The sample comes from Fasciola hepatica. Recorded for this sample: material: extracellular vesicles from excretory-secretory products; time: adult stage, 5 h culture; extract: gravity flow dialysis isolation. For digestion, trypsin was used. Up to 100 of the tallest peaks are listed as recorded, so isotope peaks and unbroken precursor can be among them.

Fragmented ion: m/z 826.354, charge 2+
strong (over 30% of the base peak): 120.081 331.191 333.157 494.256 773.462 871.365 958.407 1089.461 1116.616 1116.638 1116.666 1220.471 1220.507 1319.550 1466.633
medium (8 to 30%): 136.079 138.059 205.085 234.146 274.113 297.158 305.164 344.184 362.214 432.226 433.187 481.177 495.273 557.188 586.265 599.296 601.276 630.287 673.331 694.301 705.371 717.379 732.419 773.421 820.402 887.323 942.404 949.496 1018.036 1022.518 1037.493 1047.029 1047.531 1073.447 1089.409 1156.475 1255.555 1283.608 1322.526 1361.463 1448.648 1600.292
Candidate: NAFVM[+15.9949]MAMMDYPSK [90%] or NAFVMM[+15.9949]AMMDYPSK [5%]
The fragments leave the site open.
Formula: C71H110N16O21S4; Theoretical neutral mass: 1650.6914 Da; Matched intensity: 40%; Taxon: Fasciola hepatica; Measured neutral mass: 1650.693 Da; Residues the ladder does not order: N1-A2, M8-D10, S13-K14
Explained peaks for the leading candidate: imm F at 120.081, imm Y at 136.079, y2 at 234.146, a3 at 305.164, y3 at 331.191, b3 at 333.157, b4 at 432.226, y4 at 494.256, y7 at 871.365, y8 at 942.404, y9 at 1073.447, y10-CH4SO at 1156.475, y10 at 1220.471, y11-CH4SO at 1255.555, y11 at 1319.550, y12 at 1466.633